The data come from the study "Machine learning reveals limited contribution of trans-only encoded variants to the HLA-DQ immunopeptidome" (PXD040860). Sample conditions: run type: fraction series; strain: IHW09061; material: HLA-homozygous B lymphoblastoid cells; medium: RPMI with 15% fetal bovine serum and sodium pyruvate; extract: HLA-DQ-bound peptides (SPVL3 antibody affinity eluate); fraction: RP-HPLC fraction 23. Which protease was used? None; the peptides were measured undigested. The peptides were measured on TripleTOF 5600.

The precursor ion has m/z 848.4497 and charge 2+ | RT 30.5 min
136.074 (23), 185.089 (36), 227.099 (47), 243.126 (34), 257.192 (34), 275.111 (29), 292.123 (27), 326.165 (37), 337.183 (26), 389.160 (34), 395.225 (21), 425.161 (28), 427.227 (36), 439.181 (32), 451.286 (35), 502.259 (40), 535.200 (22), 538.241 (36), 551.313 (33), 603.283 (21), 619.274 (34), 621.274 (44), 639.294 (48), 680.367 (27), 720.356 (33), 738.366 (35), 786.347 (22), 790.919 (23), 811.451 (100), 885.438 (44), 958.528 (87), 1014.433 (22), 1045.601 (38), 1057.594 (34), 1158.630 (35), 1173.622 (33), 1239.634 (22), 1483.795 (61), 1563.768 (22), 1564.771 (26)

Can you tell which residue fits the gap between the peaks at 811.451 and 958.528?
For a gap of 147.077, the match is phenylalanine (F), with residue mass 147.068.

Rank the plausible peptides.
DPPEVTVFPKEPVEL
ID confidence: confident

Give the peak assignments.
y7 at 811.451; y8 at 958.528; y13 at 1483.795; b6 at 639.294; internal-PE at 227.099; b8 at 885.438; b6-H2O at 621.274; internal-FPKE at 502.259; b5 at 538.241; a2 at 185.089; y10 at 1158.630; b7 at 738.366; y9 at 1057.594; b7-H2O at 720.356; internal-PKEPV at 551.313; b4 at 439.181; b3-H2O at 292.123; b14 at 1564.771; y14++ at 790.919; b11 at 1239.634

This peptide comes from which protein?
HLA class II histocompatibility antigen, DP alpha 1 chain (HLA-DPA1, P20036), residues 116 to 130.

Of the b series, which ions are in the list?
b4, b5, b6, b7, b8, b11 and b14.

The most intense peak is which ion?
Ion: y7. m/z: 811.451. Corresponds to the last 7 residues (PKEPVEL), charge 1+.

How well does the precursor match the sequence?
The theoretical value, m/z 848.4456, yields a relative error of +4.8 ppm.